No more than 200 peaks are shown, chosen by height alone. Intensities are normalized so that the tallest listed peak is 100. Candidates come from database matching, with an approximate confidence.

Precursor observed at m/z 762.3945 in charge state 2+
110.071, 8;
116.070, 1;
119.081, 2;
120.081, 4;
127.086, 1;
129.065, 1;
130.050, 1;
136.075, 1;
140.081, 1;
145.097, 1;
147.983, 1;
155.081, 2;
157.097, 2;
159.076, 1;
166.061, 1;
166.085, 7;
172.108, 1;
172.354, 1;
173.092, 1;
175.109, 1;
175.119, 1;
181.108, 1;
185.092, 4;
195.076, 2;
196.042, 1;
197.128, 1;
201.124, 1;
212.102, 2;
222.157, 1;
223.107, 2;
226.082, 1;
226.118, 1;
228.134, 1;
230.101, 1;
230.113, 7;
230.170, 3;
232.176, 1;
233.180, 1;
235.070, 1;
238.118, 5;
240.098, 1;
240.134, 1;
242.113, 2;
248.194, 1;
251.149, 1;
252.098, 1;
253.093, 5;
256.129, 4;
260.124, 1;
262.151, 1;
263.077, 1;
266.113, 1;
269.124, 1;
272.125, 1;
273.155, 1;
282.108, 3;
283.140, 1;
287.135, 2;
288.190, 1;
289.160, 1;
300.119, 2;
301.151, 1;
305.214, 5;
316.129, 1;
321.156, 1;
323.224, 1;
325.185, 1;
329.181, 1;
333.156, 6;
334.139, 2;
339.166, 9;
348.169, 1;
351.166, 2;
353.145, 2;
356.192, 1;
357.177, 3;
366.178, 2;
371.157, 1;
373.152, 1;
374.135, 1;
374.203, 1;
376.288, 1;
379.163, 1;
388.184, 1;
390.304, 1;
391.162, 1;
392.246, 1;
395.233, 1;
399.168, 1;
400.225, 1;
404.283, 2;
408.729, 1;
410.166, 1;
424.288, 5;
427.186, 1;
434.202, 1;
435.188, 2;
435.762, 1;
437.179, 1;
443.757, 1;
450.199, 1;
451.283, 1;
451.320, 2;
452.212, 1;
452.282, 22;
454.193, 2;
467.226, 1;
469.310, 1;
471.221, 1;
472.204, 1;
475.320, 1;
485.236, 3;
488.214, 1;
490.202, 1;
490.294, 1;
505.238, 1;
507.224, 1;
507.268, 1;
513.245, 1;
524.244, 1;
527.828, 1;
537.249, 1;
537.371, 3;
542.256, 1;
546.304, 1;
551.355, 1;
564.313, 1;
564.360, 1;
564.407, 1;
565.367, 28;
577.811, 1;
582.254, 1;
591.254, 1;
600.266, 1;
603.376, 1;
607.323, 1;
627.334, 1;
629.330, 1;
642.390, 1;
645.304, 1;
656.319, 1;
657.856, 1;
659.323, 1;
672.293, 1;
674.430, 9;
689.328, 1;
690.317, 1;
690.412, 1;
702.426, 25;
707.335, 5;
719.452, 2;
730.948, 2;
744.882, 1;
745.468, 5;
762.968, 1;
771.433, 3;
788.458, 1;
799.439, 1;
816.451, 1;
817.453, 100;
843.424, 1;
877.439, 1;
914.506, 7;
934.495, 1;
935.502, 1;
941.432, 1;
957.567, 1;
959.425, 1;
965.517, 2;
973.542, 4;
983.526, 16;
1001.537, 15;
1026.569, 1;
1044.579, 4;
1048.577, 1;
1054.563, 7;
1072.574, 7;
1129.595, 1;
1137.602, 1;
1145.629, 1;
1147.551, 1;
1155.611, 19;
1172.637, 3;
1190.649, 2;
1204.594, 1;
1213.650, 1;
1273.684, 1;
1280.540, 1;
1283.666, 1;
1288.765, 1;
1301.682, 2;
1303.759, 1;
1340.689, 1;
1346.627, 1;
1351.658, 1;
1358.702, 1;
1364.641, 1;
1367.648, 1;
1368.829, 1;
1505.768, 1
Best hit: [TMTpro]-FLHDPSATQGF (99%)
Modified residues: a TMTpro tag on the N-terminus
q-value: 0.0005
Neutral mass: 1522.774 Da
Specificity: one end was not made by the enzyme
Interpreted peaks: 110.071: H immonium, 120.081: F immonium, 145.097: internal-AT-CO, 155.081: internal-AT-H2O, 157.097: internal-PS-CO, 159.076: internal-SA, 166.085: y1, 173.092: internal-AT, 185.092: internal-PS, 212.102: internal-TQ-H2O, 223.107: y2, 230.113: internal-TQ, 238.118: internal-PSA-H2O, 242.113: internal-SAT-H2O, 251.149: internal-LH, 253.093: internal-HD, 256.129: internal-PSA, 260.124: internal-SAT, 269.124: internal-TQG-H2O, 282.108: internal-DPS-H2O, 283.140: internal-ATQ-H2O, 287.135: internal-TQG, 300.119: internal-DPS, 301.151: internal-ATQ, 305.214: whole tag, 333.156: y3-H2O, 334.139: y3-NH3, 351.166: y3, 357.177: internal-PSAT, 366.178: internal-LHD, 371.157: internal-DPSA, 388.184: internal-SATQ, 424.288: a1, 434.202: y4-H2O, 435.188: y4-NH3, 437.179: internal-HDPS, 452.212: y4, 452.282: b1, 485.236: internal-PSATQ, 505.238: y5-H2O, 537.371: a2, 542.256: internal-PSATQG, 565.367: b2, 674.430: a3, 689.328: y7-H2O, 702.426: b3, 707.335: y7, 799.439: b4-H2O, 817.453: b4, 914.506: b5, 959.425: y9, 973.542: a6, 983.526: b6-H2O, 1001.537: b6, 1044.579: a7, 1054.563: b7-H2O, 1072.574: b7, 1155.611: b8-H2O, 1273.684: a9, 1283.666: b9-H2O, 1301.682: b9, 1340.689: b10-H2O, 1358.702: b10

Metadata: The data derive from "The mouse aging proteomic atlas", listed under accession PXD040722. Material from Mus musculus was analysed. The sample: strain: C57BL/6J; genotype: wild type; mixed in run: ages 6, 15, 24 and 30 months. Digested with trypsin. Recorded on Orbitrap Fusion Lumos.